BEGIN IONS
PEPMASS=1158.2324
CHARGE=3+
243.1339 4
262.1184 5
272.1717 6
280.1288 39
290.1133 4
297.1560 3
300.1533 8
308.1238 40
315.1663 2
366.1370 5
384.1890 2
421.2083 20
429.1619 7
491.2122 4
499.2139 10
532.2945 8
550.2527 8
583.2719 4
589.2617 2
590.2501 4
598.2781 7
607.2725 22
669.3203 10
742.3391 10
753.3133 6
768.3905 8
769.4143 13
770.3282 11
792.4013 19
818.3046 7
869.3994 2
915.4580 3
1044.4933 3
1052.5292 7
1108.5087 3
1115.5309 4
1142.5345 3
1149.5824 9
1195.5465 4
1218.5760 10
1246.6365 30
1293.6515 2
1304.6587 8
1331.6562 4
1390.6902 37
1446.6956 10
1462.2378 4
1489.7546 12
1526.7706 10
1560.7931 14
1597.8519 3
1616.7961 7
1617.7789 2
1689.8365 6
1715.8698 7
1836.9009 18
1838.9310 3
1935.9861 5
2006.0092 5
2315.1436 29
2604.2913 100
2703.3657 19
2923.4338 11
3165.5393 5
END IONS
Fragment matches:
243.1339,IE internal
280.1288,a2
290.1133,b2-H2O
300.1533,IEG internal
308.1238,b2
315.1663,AVSG internal
384.1890,PSQA internal
421.2083,b3
499.2139,PSQAD internal
550.2527,b4
589.2617,b5-H2O
607.2725,b5
742.3391,a6
769.4143,y6
770.3282,b6
869.3994,b7
1052.5292,y9
1149.5824,y10
1246.6365,y11
1293.6515,y25-H2O 2+
1390.6902,y13
1462.2378,y28 2+
1489.7546,y14
1560.7931,y15
1689.8365,y16
1836.9009,y17
1935.9861,y18
2604.2913,y25
2703.3657,y26
2923.4338,y28
3165.5393,y30
Best hit: (cam)-SYIEGYVPSQADVAVFEAVSGPPPADLC(cam)HALR (0.70)

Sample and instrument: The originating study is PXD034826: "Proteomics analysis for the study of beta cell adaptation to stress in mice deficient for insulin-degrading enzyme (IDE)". Sample origin: Mus musculus. Conditions of this sample: strain: NOD; material: pancreatic islets. The digestion used trypsin. Recorded on timsTOF. Multiply charged fragments may be listed at their singly charged m/z, since the data were charge-deconvoluted.